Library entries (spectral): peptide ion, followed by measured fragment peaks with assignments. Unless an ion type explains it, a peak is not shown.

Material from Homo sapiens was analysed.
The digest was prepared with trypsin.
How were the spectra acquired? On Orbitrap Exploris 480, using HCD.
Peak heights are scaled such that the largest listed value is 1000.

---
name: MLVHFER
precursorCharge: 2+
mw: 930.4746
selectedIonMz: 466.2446
Mz: [175.120,217.138,245.132,294.649,451.232,588.288,687.363]
I: [566,1000,301,799,433,818,646]
ion: ["y1","a2","b2","y4²⁺","y3","y4","y5"]
Confidence: very likely